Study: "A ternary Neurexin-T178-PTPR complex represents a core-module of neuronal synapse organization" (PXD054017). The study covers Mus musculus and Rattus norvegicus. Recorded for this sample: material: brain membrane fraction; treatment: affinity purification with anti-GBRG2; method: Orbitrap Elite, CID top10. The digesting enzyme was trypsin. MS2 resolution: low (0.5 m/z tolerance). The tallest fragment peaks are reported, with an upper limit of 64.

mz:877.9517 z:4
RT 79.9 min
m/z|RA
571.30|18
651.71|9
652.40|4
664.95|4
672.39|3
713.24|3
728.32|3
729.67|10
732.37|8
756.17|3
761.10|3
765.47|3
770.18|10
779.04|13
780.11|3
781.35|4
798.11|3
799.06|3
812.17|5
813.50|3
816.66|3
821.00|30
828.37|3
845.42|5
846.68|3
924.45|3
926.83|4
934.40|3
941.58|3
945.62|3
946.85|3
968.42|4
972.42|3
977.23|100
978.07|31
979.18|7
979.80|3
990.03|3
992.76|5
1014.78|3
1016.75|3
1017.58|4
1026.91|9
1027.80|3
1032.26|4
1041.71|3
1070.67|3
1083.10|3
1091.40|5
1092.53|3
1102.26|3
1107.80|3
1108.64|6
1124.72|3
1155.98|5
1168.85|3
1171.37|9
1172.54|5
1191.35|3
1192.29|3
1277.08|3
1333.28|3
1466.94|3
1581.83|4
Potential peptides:
* STDGTILAQKLAEEVPVDVASYLYTGDFHQLK	fairly high, 90%
Elemental formula: C158H246N38O52 | Backbone bonds with an ion: 6 of 31 | Organism: Mus musculus | Observed mass: 3507.778 Da | Order taken from the database: S1-E14, P16-L23, G26-D27, F28-K32
Fragment ions: [(651.71, "y17^3+"), (672.39, "y5"), (729.67, "b14^2+"), (770.18, "b15-H2O^2+ or y6-NH3"), (779.04, "b15^2+"), (945.62, "y8"), (977.23, "y17^2+"), (1026.91, "y18^2+"), (1108.64, "y9"), (1333.28, "b25^2+")]